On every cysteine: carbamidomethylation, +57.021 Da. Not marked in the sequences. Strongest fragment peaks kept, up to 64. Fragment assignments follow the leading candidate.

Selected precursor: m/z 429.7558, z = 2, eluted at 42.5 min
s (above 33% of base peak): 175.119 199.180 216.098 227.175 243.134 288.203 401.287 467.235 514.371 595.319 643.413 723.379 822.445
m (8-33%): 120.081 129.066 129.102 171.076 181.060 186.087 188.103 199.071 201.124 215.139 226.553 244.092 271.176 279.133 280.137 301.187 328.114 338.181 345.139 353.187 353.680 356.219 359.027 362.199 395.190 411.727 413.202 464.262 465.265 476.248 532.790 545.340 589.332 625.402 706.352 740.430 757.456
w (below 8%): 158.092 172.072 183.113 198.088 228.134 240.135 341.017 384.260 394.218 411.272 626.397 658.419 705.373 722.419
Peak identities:
401.287,y3
643.413,y5
175.119,y1
514.371,y4
216.098,b2
288.203,y2
757.456,y6
328.114,b3-NH3
199.071,b2-NH3
740.430,y6-NH3
345.139,b3
271.176,y2-NH3
356.219,internal-ELL
625.402,y5-H2O
188.103,a2
158.092,y1-NH3
384.260,y3-NH3
198.088,b2-H2O
Suggested sequence: TNELLLR
ID confidence: secure, 99%
Next best: none found
Chemical formula: C37H67N11O12 | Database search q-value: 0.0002 | Precursor neutral mass: 857.497 Da

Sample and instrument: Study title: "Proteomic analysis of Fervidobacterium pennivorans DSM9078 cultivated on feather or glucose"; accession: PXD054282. The sample material stems from Fervidobacterium pennivorans DSM 9078. The sample: strain: DSM 9078; genome: CP003260. Enzymatic digestion was performed using trypsin. Tandem mass spectra were obtained on Orbitrap Exploris 480.